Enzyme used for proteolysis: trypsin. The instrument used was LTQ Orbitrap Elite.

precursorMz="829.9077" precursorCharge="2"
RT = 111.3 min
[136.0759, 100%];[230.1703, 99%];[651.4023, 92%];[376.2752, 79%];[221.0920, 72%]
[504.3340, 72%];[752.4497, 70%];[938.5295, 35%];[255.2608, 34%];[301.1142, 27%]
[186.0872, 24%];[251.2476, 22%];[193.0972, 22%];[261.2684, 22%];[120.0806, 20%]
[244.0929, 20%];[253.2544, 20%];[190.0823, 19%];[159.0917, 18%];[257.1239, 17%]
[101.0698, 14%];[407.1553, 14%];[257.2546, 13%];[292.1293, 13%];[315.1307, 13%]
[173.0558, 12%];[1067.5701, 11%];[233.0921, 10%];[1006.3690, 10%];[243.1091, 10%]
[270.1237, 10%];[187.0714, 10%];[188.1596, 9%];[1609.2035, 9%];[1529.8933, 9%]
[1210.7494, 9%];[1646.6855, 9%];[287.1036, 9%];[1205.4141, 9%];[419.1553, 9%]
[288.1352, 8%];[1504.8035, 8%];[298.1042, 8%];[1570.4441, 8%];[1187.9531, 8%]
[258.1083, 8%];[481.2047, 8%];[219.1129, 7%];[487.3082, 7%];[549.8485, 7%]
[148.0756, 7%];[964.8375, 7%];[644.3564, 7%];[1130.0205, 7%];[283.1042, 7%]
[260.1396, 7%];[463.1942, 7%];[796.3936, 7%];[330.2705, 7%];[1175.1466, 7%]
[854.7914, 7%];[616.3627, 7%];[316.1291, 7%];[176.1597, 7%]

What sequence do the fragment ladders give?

Precursor m/z 829.9077 at 2+ works out to 1657.801 Da neutral mass.

y series, read from the C-terminus, starting from water plus a proton (19.018):
y1 376.2752: +357.2574 = K(+229.16)
y2 504.3340: +128.0588 = Q
y3 651.4023: +147.0683 = F
y4 752.4497: +101.0474 = T
y5 938.5295: +186.0798 = W
y6 1067.5701: +129.0406 = E
Subtract the last y ion from the whole peptide (MH+): 591.24 = an unread stretch

The b ions, taken from the N-terminus, build up from a proton (1.007):
b2 221.0920: +220.0847 = a gap that may be G + Y (this step gives no order)
b3 292.1293: +71.0373 = A
b4 407.1553: +115.0260 = D

Between the cleavages of b 407.1553 and y 1067.5701, by the precursor mass: 185.09 = a gap that may be A + N, or G + Q (this step gives no order)

From these steps alone: {220.0847}AD{185.09}EWTFQK(+229.16).

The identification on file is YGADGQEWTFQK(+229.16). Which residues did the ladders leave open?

220.0847: YG, 220.085 by calculation
185.09: GQ, 185.080 by calculation
The whole peptide comes to 1657.794 Da, against 1657.801 measured.

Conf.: 99%
Identified fragments: 136.0759 -> imm. Y, 230.1703 -> tag ion, 651.4023 -> y3, 376.2752 -> y1, 221.0920 -> b2, 504.3340 -> y2, 752.4497 -> y4, 938.5295 -> y5, 301.1142 -> internal-DGQ, 186.0872 -> internal-GQ, 193.0972 -> a2, 120.0806 -> imm. F, 244.0929 -> internal-GAD, 159.0917 -> imm. W, 101.0698 -> imm. Q, 407.1553 -> b4, 292.1293 -> b3, 315.1307 -> internal-GQE, 173.0558 -> internal-DG, 1067.5701 -> y6, 270.1237 -> internal-WT-H2O, 187.0714 -> internal-AD, 288.1352 -> internal-WT, 258.1083 -> internal-QE, 487.3082 -> y2-NH3, 260.1396 -> internal-WT-CO, 316.1291 -> internal-EW